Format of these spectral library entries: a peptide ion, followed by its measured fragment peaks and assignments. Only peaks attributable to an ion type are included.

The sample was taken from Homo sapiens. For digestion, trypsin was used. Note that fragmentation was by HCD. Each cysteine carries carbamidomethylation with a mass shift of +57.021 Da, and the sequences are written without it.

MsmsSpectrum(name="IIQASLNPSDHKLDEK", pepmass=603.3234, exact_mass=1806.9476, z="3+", peak_mz=[101.071,110.072,129.102,147.113,159.076,173.128,199.180,200.103,201.123,227.175,242.150,245.076,258.143,276.155,534.771,591.792,691.849,727.368,769.422,782.392,782.887,819.468,1068.532,1182.574], rel_int=[20.5,22.0,30.3,17.9,10.9,12.1,100.0,10.6,10.4,24.5,9.8,11.6,22.4,26.0,26.0,11.6,12.8,17.9,17.6,12.5,32.9,28.7,45.7,9.7], annotation=["imm. Q","imm. H","y_1-H2O","y_1","int(AS)","int(SL-CO)","a_2","int(QA)","int(SL)","b_2","int(IQ)","int(DE)","y_2-H2O","y_2","y_9²⁺","y_10²⁺","y_12²⁺","y_13²⁺","y_6","y_14-H2O²⁺","y_14-NH3²⁺","b_8-H2O","y_9","y_10"])
Conf.: very high, 99%